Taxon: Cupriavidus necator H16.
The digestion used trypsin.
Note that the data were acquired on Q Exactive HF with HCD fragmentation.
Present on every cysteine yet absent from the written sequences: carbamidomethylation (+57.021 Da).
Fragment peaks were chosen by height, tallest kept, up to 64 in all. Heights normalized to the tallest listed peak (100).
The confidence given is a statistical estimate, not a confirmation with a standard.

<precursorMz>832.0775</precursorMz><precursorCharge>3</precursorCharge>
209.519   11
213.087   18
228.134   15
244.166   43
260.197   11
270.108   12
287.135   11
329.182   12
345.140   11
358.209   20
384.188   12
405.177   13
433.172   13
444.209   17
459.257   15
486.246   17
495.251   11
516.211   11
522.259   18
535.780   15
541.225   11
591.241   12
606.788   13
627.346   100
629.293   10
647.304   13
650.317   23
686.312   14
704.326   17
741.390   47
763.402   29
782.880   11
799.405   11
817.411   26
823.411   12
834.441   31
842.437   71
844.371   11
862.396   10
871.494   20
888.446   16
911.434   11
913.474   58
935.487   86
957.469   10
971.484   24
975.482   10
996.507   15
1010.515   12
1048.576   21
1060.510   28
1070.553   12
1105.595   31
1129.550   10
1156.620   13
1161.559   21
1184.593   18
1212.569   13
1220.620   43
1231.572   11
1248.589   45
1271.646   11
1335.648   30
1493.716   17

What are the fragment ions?
244.166 y_2 +PK, 358.209 y_3 +N, 459.257 y_4 +T, 627.346 y_6 +PA, 741.390 y_7 +N, 842.437 y_8 +T, 913.474 y_9 +A, 1060.510 y_10 +M(ox), 1161.559 y_11 +T, 1248.589 y_12 +S, 591.241 b_6, 862.396 b_9 +TLG, 975.482 b_10 +I, 996.507 y_10-CH4SO, 1184.593 y_12-CH4SO, 1231.572 y_12-NH3, 957.469 b_10-H2O, 1129.550 b_12-H2O, 228.134 a_3, 270.108 PDG internal, 287.135 ATN internal, 384.188 ATNP internal, 433.172 PDGY internal, 647.304 PDGYTL internal

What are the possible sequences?
SAPDGYTLGIATVSTM(ox)ATNPATNPK
How sure: probable
Close rivals: none found

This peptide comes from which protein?
Probable extra-cytoplasmic solute receptor (H16_A1360, Q0KBX3), residues 92 to 116 (shared; other genes: 1).

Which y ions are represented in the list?
y2, y3, y4, y6, y7, y8, y9, y10, y11 and y12.

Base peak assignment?
You are looking at y_6 at m/z 627.346, which corresponds to the last 6 residues (PATNPK), charge 1+.